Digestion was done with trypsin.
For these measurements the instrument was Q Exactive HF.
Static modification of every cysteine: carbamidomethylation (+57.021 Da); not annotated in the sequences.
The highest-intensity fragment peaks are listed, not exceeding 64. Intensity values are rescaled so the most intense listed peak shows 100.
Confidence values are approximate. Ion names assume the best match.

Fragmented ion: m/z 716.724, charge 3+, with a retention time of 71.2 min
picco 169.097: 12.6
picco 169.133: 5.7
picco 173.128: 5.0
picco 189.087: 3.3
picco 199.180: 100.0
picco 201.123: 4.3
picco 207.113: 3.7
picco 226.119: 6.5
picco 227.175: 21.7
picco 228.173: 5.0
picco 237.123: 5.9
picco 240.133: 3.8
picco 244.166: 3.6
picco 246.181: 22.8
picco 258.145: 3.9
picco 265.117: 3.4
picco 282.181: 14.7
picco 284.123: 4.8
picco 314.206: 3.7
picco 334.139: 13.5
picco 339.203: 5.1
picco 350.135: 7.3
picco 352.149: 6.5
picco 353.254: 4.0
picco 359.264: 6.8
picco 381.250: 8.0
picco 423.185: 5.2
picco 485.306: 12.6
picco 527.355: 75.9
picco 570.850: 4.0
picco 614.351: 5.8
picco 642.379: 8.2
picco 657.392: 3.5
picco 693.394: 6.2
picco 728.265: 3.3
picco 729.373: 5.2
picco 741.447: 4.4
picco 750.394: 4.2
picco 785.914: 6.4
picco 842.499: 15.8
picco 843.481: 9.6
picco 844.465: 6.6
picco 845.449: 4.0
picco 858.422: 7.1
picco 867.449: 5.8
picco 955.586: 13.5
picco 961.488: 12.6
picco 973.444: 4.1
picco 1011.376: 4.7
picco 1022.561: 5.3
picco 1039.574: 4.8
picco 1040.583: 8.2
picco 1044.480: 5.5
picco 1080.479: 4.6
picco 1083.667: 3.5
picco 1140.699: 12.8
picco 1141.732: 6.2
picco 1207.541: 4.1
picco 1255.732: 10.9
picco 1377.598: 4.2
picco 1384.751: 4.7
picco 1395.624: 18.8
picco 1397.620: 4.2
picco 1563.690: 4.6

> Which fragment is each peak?
- 246.181: y2 +VK
- 359.264: y3 +I
- 527.355: y5 +PA
- 642.379: y6 +D
- 741.447: y7 +V
- 842.499: y8 +T
- 955.586: y9 +L
- 1083.667: y10 +K
- 1140.699: y11 +G
- 570.850: y11^2+
- 1255.732: y12 +N(+0.98)
- 1384.751: y13 +E
- 750.394: y14^2+ +D
- 785.914: y15^2+ +A
- 867.449: y16^2+ +Y
- 961.488: y18^2+ +ST
- 227.175: b2 +LI
- 314.206: b3 +S
- 199.180: a2
- 169.097: internal-PA
- 173.128: internal-IS-CO
- 189.087: internal-ST
- 201.123: internal-IS
- 237.123: internal-TY-CO
- 265.117: internal-TY
- 282.181: internal-PAI
- 284.123: internal-DPA
- 334.139: internal-STY-H2O
- 350.135: internal-YAD
- 352.149: internal-STY
- 381.250: internal-PAIV
- 423.185: internal-STYA

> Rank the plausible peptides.
LISTYADEN(+0.98)GKLTVDPAIVK, 0.99

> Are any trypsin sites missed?
Missed after K11; count 1.

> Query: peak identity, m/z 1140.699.
Peak m/z 1140.699 -> y11: the last 11 residues (GKLTVDPAIVK), charge 1+.

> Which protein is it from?
Glutamine--fructose-6-phosphate aminotransferase [isomerizing] (glmS, A0AAX1K3J4), residues 267 to 286.

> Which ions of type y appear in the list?
y2, y3, y5, y6, y7, y8, y9, y10, y11, y12, y13, y14, y15, y16 and y18.